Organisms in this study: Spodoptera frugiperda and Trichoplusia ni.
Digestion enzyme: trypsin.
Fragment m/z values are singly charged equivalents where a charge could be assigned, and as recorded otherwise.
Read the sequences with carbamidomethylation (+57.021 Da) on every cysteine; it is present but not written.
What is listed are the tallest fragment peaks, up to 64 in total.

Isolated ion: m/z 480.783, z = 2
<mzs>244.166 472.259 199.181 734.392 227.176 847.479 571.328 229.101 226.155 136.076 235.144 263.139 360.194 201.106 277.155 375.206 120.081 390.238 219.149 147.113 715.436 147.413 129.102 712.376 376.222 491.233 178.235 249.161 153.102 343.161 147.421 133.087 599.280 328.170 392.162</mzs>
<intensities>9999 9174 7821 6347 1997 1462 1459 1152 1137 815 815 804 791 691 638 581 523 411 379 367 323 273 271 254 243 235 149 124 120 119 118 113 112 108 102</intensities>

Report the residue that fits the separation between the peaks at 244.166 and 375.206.
The difference is 131.040, which corresponds to methionine (M), residue mass 131.040.

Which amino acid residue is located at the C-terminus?
Lysine (K)

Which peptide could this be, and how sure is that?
{"IIYVPMPK": "high"}

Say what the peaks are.
129.10 is y1-H2O | 136.08 is imm(Y) | 147.11 is y1 | 199.18 is a2 | 201.11 is internal PM-CO | 226.16 is y2-H2O | 227.18 is b2 | 229.10 is internal PM | 235.14 is internal YV-CO | 244.17 is y2 | 249.16 is internal IY-CO | 263.14 is internal YV | 277.16 is internal IY | 328.17 is internal VPM | 360.19 is internal YVP | 375.21 is y3 | 376.22 is internal IYV | 390.24 is b3 | 472.26 is y4 | 491.23 is internal YVPM | 571.33 is y5 | 734.39 is y6 | 847.48 is y7

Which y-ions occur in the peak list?
y1, y2, y3, y4, y5, y6 and y7.